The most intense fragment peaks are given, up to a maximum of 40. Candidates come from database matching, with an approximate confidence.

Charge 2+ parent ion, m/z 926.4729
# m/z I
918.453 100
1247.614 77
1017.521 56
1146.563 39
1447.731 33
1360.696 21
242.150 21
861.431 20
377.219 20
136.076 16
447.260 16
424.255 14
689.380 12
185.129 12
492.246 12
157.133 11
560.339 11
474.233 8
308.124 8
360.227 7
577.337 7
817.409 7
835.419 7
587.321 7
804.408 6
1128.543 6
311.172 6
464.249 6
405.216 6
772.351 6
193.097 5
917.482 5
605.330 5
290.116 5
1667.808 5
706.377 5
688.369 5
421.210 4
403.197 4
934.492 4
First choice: ALGYSLTEVGGDELSNVK (confidence 99%)
Monoisotopic mass: 1850.9262 Da
Share of listed intensity explained: 94%
Bonds covered: 14 of 17
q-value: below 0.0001
Source protein: TonB-dependent receptor plug (Celly_2339, F0RGV4)
Organism: Cellulophaga lytica
Precursor neutral mass: 1850.931 Da
Order taken from the database: A1-L2, N16-K18
Fragment matches: 360.227 y3, 447.260 y4, 560.339 y5, 689.380 y6, 804.408 y7, 861.431 y8, 918.453 y9, 1017.521 y10, 1146.563 y11, 1247.614 y12, 1360.696 y13, 1447.731 y14, 1667.808 y16, 185.129 b2, 242.150 b3, 405.216 b4, 492.246 b5, 605.330 b6, 706.377 b7, 835.419 b8, 934.492 b9, 1128.543 y11-H2O, 474.233 b5-H2O, 587.321 b6-H2O, 688.369 b7-H2O, 817.409 b8-H2O, 157.133 a2, 377.219 a4, 464.249 a5, 577.337 a6, 290.116 internal GYS-H2O, 308.124 internal GYS, 421.210 internal LGYS, 136.076 Y immonium

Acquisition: The study's record names Cellulophaga lytica and Pseudosulfitobacter pseudonitzschiae. Sample conditions: material: cells from agar colonies; medium: RMAR agar (1.2% agar). Protein digestion was performed with trypsin. Setup: Orbitrap Exploris 480, HCD.